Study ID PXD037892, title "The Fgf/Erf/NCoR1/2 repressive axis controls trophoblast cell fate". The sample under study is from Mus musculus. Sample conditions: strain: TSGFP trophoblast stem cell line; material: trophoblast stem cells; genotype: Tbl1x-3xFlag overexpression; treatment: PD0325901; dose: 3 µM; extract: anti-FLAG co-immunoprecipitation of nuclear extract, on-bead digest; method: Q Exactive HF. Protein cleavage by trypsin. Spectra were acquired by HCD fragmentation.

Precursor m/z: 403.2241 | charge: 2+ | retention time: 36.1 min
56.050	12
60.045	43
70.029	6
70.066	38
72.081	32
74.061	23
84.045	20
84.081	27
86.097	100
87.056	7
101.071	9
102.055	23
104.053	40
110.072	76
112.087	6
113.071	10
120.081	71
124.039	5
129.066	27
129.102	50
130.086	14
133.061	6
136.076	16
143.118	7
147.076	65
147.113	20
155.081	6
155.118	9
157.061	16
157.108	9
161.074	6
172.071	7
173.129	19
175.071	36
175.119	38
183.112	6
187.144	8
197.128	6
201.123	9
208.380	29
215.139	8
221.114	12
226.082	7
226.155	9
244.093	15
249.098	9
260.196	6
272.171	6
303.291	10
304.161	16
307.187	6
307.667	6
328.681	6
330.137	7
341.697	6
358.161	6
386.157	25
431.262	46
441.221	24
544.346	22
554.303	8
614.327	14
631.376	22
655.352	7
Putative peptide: SSSLGNLK (very strong)
Modified residues: none | Share of listed intensity explained: 39% | Bond coverage: 5 of 7 | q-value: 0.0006 | Protein: Liprin-beta-1 (Ppfibp1, Q8C8U0) | Position in protein: 433-440 | Protein's organism: Mus musculus | Order taken from the database: G5-N6
What each peak is:
56.050	12 ?
60.045	43 a1
70.029	6 ?
70.066	38 ?
72.081	32 ?
74.061	23 ?
84.045	20 ?
84.081	27 immonium K-NH3
86.097	100 immonium L/I
87.056	7 immonium N
101.071	9 ?
102.055	23 ?
104.053	40 ?
110.072	76 ?
112.087	6 ?
113.071	10 ?
120.081	71 ?
124.039	5 ?
129.066	27 ?
129.102	50 y1-H2O
130.086	14 y1-NH3
133.061	6 ?
136.076	16 ?
143.118	7 ?
147.076	65 a2
147.113	20 y1
155.081	6 ?
155.118	9 ?
157.061	16 b2-H2O
157.108	9 ?
161.074	6 ?
172.071	7 ?
173.129	19 ?
175.071	36 b2
175.119	38 ?
183.112	6 ?
187.144	8 ?
197.128	6 ?
201.123	9 ?
208.380	29 ?
215.139	8 ?
221.114	12 ?
226.082	7 ?
226.155	9 ?
244.093	15 b3-H2O
249.098	9 ?
260.196	6 y2
272.171	6 ?
303.291	10 ?
304.161	16 ?
307.187	6 y6-H2O 2+
307.667	6 ?
328.681	6 ?
330.137	7 ?
341.697	6 ?
358.161	6 ?
386.157	25 ?
431.262	46 y4
441.221	24 ?
544.346	22 y5
554.303	8 ?
614.327	14 ?
631.376	22 y6
655.352	7 ?